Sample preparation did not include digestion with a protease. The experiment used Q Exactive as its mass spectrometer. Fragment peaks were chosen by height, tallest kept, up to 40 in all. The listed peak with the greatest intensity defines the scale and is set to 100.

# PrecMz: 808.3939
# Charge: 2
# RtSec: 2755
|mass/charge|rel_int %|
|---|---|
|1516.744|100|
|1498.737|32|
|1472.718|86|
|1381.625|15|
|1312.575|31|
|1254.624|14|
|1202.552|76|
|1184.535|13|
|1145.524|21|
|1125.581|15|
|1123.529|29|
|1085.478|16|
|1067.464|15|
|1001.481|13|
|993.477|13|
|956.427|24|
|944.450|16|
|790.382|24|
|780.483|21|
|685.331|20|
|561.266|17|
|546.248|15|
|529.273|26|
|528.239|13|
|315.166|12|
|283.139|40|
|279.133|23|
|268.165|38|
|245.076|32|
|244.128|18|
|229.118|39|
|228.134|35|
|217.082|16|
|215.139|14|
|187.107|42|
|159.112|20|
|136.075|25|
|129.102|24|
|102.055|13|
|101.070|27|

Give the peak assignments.
101.070: imm(Q) | 102.055: imm(E) | 159.112: a2 | 187.107: b2 | 229.118: y2-H2O | 268.165: b3-H2O | 315.166: int SVQ | 685.331: b14^2 | 944.450: y8 | 1001.481: y9 | 1125.581: b12 | 1145.524: y11 | 1184.535: y12-H2O | 1202.552: y12 | 1254.624: b13

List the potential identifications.
VSVQGGSGPKVEEDEV
Match probability: 0.99

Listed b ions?
b2, b12, b13 and b14.

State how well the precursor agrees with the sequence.
Theory gives m/z 808.3941; the error is then -0.3 ppm.

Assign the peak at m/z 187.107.
The peak at m/z 187.107 is b2: the first 2 residues (VS), charge 1+.